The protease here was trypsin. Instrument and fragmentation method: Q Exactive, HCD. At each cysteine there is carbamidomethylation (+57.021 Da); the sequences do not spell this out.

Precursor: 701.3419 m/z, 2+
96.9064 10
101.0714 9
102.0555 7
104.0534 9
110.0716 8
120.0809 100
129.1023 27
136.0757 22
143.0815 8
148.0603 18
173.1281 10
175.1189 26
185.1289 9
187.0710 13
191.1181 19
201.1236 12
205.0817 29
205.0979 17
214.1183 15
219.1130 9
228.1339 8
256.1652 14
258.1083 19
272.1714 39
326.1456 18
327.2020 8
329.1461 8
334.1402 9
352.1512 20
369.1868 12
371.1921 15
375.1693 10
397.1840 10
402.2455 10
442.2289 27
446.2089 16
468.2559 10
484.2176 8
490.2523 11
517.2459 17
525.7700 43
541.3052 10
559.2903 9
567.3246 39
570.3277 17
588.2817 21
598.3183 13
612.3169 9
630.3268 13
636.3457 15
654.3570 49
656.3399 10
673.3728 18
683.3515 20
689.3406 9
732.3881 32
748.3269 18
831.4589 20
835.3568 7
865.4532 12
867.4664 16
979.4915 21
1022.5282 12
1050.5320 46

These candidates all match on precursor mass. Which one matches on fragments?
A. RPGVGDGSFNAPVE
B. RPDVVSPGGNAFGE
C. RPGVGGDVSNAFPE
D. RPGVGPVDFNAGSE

Option B. b and y ions matched in the spectrum: 1 for A, 14 for B, 1 for C and 1 for D.

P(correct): 0.99
Explained peaks:
E immonium 102.06
F immonium 120.08
y1 148.06
y2-H2O 187.07
internal AF-CO 191.12
y2 205.08
internal FG 205.10
internal AF 219.11
internal PGGN 326.15
y3-H2O 334.14
y3 352.15
b3 369.19
internal PGGNA 397.18
b4 468.26
b10(2+) 490.25
b11(2+) 525.77
b5 567.32
b6-H2O 636.35
b6 654.36
y8 748.33
y9 835.36
b9 865.45
b10 979.49
b11 1050.53